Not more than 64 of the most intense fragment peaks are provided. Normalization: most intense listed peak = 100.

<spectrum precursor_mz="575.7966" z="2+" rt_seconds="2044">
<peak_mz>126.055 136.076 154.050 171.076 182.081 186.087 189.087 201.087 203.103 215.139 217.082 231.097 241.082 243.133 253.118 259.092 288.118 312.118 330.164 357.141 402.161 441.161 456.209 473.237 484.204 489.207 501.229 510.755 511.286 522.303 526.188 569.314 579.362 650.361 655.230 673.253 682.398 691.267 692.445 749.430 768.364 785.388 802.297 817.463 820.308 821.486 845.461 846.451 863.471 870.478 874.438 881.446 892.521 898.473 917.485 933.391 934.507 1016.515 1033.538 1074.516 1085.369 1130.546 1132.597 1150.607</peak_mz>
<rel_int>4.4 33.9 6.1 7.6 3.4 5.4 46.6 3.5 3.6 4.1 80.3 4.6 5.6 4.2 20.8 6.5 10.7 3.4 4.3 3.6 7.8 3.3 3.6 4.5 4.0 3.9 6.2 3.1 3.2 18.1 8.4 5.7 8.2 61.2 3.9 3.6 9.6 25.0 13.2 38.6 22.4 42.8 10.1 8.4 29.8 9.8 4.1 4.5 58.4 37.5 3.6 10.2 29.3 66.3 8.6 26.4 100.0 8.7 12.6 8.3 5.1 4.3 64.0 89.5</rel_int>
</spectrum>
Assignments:
Y immonium 136.076
int. AN 186.087
a2 189.087
int. EA 201.087
b2 217.082
y2 253.118
b3 288.118
b4 402.161
a5 473.237
b5-NH3 484.204
b5 501.229
y4 522.303
y5 650.361
y6 749.430
b7-NH3 768.364
b7 785.388
y7-NH3 846.451
y7 863.471
a8 870.478
b8-NH3 881.446
b8 898.473
y8-NH3 917.485
y8 934.507
Candidate: SEANVQRLYA
How sure: 0.99
Calculated mass: 1149.5778 Da; Error: +0.7 ppm; Intensity explained: 60%; Bond coverage: 7 of 9; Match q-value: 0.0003; Source protein: Kelch repeat and BTB domain-containing protein 7 (KBTBD7, Q8WVZ9); Organism: Homo sapiens; Precursor neutral mass: 1149.579 Da; Order not fixed by the main ion series: S1-E2, Y9-A10
Probably mixed in: EEAEIIRKY, charge 2, m/z 575.81; its peaks: y1 182.081, b2 259.092, y4 579.362, y5 692.445, y6 821.486, y7 892.521

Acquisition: In terms of species, the sample is from Homo sapiens. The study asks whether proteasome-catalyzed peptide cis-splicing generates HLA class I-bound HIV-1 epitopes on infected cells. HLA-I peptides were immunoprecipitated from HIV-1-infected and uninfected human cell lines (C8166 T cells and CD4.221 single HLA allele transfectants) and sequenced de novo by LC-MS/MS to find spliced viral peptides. Experimental condition: strain: C8166; material: T cell line cells; treatment: HIV-1 IIIB infection; extract: HLA class I-bound peptides (W6/32 immunoprecipitation). The peptides under study were measured in the absence of a protease digestion step. Instrument = Orbitrap Fusion Lumos.